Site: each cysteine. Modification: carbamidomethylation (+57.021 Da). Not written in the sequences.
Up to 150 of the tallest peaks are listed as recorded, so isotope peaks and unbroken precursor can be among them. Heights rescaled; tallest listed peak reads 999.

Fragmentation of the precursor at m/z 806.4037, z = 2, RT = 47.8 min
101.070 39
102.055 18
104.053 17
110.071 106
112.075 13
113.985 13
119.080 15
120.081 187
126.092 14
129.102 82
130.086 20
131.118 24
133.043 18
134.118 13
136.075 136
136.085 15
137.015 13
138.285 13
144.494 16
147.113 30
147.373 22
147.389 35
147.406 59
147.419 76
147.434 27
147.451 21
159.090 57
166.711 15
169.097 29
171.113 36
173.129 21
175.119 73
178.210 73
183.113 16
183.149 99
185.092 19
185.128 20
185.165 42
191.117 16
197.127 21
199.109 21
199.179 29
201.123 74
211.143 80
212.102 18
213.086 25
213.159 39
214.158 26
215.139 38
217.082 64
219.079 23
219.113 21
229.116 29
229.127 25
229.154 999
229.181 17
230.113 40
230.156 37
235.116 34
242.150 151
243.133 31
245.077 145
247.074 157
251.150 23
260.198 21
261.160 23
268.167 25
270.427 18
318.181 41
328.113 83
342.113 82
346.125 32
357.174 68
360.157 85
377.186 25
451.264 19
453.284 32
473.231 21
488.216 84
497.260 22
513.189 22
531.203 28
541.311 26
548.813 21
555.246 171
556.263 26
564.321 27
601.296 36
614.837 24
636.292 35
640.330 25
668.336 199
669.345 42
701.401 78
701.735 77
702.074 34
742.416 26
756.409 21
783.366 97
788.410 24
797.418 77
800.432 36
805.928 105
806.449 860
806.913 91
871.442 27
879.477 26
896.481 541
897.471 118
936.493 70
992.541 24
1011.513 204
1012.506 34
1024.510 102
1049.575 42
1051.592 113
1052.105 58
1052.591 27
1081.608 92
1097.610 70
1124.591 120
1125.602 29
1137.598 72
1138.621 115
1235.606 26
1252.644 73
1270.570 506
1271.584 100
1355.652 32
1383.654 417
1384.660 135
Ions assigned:
| m/z | ion |
|---|---|
| 229.154 | y2 +PL |
| 896.481 | y8 |
| 1011.513 | y9 +D |
| 1124.591 | y10 +L |
| 1252.644 | y11 +Q |
| 247.074 | b2 +MD |
| 360.157 | b3 +I |
| 488.216 | b4 +Q |
| 601.296 | b5 +L |
| 1270.570 | b11 |
| 1383.654 | b12 +L |
| 211.143 | y2-H2O |
| 219.079 | a2 |
| 1355.652 | a12 |
| 169.097 | int PA |
| 185.092 | int DP-CO |
| 201.123 | int DI-CO |
| 213.086 | int DP |
| 214.158 | int IQ-CO |
| 229.116 | int DI |
| 242.150 | int IQ |
| 357.174 | int DIQ |
| 555.246 | int PARDD |
| 668.336 | int PARDDL |
| 101.070 | imm Q |
| 104.053 | imm M |
| 230.156 | y2 iso1 |
| 669.345 | int PARDDL iso1 |
| 897.471 | y8 iso1 |
| 1012.506 | y9 iso1 |
| 1125.602 | y10 iso1 |
| 1271.584 | b11 iso1 |
| 1384.660 | b12 iso1 |
What it could be:
  MDIQLDPARDDLPL (firm)
Modifications: none
Molecular formula: C69H114N18O24S
Calculated mass: 1610.7974 Da
Precursor mass error: -2.8 ppm
Cleavages seen: 7 of 13
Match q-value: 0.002
Measured neutral mass: 1610.793 Da
Specificity: one end was not made by the enzyme

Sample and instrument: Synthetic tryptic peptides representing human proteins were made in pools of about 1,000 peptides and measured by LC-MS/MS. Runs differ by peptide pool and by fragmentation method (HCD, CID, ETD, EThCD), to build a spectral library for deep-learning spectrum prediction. Sample details: run type: standard; material: synthetic tryptic peptide pool. Mass spectrometer: Orbitrap Fusion ETD. Fragmentation method: HCD. Origin: chemical peptide synthesis.